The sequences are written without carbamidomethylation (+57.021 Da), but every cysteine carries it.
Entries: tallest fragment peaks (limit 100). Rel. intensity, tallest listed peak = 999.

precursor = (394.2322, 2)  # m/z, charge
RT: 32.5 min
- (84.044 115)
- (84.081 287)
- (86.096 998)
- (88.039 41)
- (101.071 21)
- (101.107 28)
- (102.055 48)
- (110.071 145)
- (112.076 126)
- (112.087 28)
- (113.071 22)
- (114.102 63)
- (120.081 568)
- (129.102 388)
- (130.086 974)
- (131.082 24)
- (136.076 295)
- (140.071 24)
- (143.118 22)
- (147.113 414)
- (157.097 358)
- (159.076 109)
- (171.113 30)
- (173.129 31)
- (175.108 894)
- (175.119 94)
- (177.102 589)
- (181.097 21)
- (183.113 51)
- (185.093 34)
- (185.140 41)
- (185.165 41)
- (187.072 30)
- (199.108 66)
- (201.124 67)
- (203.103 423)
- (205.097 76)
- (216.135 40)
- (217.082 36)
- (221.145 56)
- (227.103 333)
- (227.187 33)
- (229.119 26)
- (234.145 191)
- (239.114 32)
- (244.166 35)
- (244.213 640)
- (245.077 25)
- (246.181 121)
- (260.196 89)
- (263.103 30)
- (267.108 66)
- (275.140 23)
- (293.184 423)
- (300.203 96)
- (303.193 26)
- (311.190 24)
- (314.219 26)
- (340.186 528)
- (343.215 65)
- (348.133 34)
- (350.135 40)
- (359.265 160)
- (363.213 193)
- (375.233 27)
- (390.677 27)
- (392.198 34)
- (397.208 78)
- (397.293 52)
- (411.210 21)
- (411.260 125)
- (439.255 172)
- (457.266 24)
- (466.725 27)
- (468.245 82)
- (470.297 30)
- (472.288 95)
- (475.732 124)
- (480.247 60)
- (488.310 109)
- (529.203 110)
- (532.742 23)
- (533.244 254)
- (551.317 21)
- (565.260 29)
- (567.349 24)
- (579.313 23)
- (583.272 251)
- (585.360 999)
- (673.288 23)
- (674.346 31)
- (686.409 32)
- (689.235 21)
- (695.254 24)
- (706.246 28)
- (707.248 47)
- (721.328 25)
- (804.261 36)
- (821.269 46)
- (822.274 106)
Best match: TTPELVK 0.99
Molecular formula: C35H62N8O12; Calculated mass: 786.4487 Da; Error: +1.4 ppm; Intensity explained: 51%; Backbone bonds with an ion: 6 of 6; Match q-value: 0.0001; Measured neutral mass: 786.450 Da; Residues the ladder does not order: none
Fragment matches:
* 585.360 = y5
* 86.096 = imm L/I
* 130.086 = y1-NH3
* 175.108 = a2
* 340.186 = PEL internal
* 203.103 = b2
* 293.184 = y5++
* 147.113 = y1
* 129.102 = y1-H2O
* 84.081 = imm K-NH3
* 439.255 = PELV internal
* 359.265 = y3
* 246.181 = y2
* 84.044 = imm E-H2O
* 488.310 = y4
* 102.055 = imm E
* 185.093 = b2-H2O
* 686.409 = y6
* 470.297 = y4-H2O
* 101.107 = imm K
* 567.349 = y5-H2O

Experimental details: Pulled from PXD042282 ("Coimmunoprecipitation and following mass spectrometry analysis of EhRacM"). Biological source: Entamoeba histolytica HM-1:IMSS. DSP crosslinking, anti-HA agarose immunoprecipitation, HA-peptide elution; SP3 cleanup, reduction/alkylation, on-bead trypsin digestion; nanoLC C18 reverse-phase, Orbitrap Fusion Lumos DDA with HCD; Mascot/Scaffold search. Sample conditions: strain: HM-1:IMSS; material: trophozoites; genotype: empty vector (pEhEx-HA mock); treatment: DSP crosslinking; medium: BIS medium; extract: anti-HA co-immunoprecipitation eluate. Digestion: trypsin. Data were collected on Orbitrap Fusion Lumos.